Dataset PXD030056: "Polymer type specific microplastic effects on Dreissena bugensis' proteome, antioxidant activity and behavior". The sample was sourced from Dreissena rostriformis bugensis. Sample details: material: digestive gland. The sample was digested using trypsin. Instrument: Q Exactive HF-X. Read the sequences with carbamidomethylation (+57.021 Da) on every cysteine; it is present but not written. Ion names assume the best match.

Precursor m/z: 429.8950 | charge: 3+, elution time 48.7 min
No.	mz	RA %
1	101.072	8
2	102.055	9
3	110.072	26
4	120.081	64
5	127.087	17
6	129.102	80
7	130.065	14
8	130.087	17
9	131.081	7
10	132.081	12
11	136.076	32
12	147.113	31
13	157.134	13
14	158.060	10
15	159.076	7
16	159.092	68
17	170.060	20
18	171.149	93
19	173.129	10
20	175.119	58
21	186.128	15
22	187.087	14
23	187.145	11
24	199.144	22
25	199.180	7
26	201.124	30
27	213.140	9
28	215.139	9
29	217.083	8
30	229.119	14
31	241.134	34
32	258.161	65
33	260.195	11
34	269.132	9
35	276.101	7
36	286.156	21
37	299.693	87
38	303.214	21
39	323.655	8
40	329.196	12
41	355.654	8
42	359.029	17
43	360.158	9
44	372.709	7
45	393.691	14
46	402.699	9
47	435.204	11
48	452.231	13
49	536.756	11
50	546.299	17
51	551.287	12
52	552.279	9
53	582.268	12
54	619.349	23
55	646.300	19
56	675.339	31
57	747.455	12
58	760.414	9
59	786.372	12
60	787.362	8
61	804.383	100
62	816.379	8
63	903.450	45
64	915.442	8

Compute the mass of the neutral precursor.
Result 1286.663 Da; calc: (m/z − 1.00728) × 3.

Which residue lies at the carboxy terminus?
Arginine (R).

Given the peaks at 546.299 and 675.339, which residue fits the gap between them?
Measured gap 129.040 versus residue mass 129.043: a match to glutamate (E).

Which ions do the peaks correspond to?
| m/z | ion |
|---|---|
| 102.055 | Imm-E |
| 159.092 | Imm-W |
| 171.149 | a2+ |
| 175.119 | y1+ |
| 199.144 | b2+ |
| 303.214 | y2+ |
| 393.691 | y6-H2O++ |
| 402.699 | y6++ |
| 452.231 | y7++ |
| 536.756 | y8-NH3++ |
| 546.299 | y4+ |
| 675.339 | y5+ |
| 786.372 | y6-H2O+ |
| 787.362 | y6-NH3+ |
| 804.383 | y6+ |
| 903.450 | y7+ |

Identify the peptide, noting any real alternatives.
VVWVEENEKR
Assignment confidence: 99%
Alternatives: none

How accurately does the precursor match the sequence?
Calc. m/z 429.8946, error +1.0 ppm.

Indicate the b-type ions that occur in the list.
b2.

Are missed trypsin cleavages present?
The chain stayed uncut after K9, which makes 1.